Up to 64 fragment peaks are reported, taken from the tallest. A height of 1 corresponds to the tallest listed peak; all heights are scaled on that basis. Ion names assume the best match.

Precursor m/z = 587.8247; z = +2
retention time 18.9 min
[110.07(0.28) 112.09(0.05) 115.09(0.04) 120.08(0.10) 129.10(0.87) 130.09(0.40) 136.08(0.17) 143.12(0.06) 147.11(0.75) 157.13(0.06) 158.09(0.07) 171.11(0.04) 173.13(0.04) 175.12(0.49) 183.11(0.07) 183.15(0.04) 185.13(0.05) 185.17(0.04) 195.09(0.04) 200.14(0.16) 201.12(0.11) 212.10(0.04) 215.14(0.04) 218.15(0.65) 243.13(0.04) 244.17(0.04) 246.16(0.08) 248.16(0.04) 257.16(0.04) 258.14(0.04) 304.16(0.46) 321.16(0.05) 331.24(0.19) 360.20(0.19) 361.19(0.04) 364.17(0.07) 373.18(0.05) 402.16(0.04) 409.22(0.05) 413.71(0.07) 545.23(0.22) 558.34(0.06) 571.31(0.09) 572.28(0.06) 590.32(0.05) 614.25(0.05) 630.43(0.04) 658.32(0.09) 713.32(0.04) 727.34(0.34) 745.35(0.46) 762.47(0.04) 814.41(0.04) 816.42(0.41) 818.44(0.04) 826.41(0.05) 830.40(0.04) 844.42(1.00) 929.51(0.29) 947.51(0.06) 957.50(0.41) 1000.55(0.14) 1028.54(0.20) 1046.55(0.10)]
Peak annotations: {"y1 +K": 147.11, "y2 +A": 218.15, "y3 +I": 331.24, "y9": 947.51, "b5": 545.23, "b6 +I": 658.32, "b7 +S": 745.35, "b7++": 373.18, "b8 +V": 844.42, "b9 +I": 957.50, "b10 +A": 1028.54, "y1-H2O": 129.10, "y1-NH3": 130.09, "y2-H2O": 200.14, "y2-NH3": 201.12, "b7-H2O": 727.34, "b7-H2O++": 364.17, "b8-H2O": 826.41, "b8-H2O++": 413.71, "a8": 816.42, "a9": 929.51, "a10": 1000.55, "internal-IA-CO": 157.13, "internal-IA": 185.13, "imm(R-NH3)": 112.09}
What it could be:
1. ARDSDISVIAK: near certain, 99%
Modifications: none
Calculated mass: 1173.6354 Da
Precursor mass error: -0.4 ppm
Intensity explained: 68%
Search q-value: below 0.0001

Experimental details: enzyme=trypsin. The method of fragmentation was HCD.